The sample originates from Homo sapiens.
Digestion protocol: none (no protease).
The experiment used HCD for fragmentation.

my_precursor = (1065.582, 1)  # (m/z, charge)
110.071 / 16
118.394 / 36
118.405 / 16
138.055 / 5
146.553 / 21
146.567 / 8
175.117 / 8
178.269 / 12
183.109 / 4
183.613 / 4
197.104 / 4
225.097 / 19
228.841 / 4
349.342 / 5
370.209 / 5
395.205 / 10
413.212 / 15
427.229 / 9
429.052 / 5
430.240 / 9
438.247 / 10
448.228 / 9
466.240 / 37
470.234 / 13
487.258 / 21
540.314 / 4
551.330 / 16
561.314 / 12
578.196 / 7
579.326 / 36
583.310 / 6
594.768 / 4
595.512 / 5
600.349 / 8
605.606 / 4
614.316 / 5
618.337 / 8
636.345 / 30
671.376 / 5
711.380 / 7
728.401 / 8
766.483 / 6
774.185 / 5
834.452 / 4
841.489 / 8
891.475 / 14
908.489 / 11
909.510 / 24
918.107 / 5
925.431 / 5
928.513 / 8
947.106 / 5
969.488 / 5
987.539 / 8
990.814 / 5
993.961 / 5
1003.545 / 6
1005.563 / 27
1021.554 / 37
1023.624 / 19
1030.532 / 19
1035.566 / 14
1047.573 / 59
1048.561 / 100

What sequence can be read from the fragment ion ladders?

The neutral mass is 1064.575 Da for the 1+ precursor at m/z 1065.582.

y series, C-terminal residue first, counted from water plus a proton (19.018):
y1 175.117: +156.099 = R
y ion 430.240: +255.123 = a stretch that the mass alone does not identify
y ion 487.258: +57.018 = G
y ion 600.349: +113.091 = L/I
y ion 671.376: +71.027 = A
y ion 728.401: +57.025 = G
y ion 841.489: +113.088 = L/I
y ion 928.513: +87.024 = S
From the final y ion to the full peptide (MH+): 137.07 = H

b ions: N-terminus first, starting mass one proton (1.007):
b2 225.097: +224.090 = maybe H + S; order not shown
b4 395.205: +170.108 = maybe A + V, or G + L/I; order not shown
b5 466.240: +71.035 = A
b6 579.326: +113.086 = L/I
b7 636.345: +57.019 = G
b9 834.452: +198.107 = maybe P + T; order not shown
b10 891.475: +57.023 = G
Gap between the last b ion and the whole peptide (MH+, less water): 156.10 = R

So far the sequence reads HSLGALG[198.107 Da]GR, with masses in place of the unread parts. L is written for L/I.

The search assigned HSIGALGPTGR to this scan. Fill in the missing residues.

198.107: PT, 198.100 by calculation
Peptide mass: 1064.573 Da (calculated).

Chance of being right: 0.99
Fragment matches:
Imm-H: 110.07
y1: 175.12
a2: 197.10
b2: 225.10
b4: 395.21
y4: 430.24
a5: 438.25
b5-H2O: 448.23
b5: 466.24
y5-NH3: 470.23
y5: 487.26
a6: 551.33
b6-H2O: 561.31
b6: 579.33
y6-NH3: 583.31
y6: 600.35
b7-H2O: 618.34
b7: 636.35
y7: 671.38
y8-NH3: 711.38
y8: 728.40
b9: 834.45
y9: 841.49
b10: 891.48
y10: 928.51
p-H2O: 1047.57
p-NH3: 1048.56